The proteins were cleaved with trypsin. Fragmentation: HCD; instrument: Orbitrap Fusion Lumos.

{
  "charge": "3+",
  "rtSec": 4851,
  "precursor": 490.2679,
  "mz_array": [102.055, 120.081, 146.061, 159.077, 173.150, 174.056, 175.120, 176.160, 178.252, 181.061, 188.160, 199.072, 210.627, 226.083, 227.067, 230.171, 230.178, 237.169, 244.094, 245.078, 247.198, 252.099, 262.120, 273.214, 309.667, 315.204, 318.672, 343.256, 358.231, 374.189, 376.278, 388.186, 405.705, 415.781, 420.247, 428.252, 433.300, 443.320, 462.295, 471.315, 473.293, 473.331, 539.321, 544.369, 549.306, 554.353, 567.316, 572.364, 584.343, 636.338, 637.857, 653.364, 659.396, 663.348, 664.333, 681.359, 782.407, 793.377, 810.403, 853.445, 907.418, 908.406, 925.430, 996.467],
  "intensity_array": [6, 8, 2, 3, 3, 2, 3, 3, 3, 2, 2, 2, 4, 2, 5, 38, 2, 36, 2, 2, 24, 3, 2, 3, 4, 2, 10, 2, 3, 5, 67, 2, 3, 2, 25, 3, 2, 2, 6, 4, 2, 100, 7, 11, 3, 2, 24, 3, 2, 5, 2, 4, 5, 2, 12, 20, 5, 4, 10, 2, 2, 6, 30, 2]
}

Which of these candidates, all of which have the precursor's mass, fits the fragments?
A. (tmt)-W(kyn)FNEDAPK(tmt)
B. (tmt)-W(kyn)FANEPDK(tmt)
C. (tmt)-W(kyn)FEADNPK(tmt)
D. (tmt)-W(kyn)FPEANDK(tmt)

Pick A, (tmt)-W(kyn)FNEDAPK(tmt).

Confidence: 0.90
Peak annotations: E immonium 102.055 | F immonium 120.081 | int(NE-H2O) 226.083 | int(ED-H2O) 227.067 | whole tag 230.171 | y2 2+ 237.169 | int(NE) 244.094 | int(ED) 245.078 | int(FN) 262.120 | y1 376.278 | b1 420.247 | y2 473.331 | a2 539.321 | y3 544.369 | b2-H2O 549.306 | b2 567.316 | a3 653.364 | y4 659.396 | b3-H2O 663.348 | b3-NH3 664.333 | b3 681.359 | a4 782.407 | b4-NH3 793.377 | b4 810.403 | b5-H2O 907.418 | b5-NH3 908.406 | b5 925.430 | b6 996.467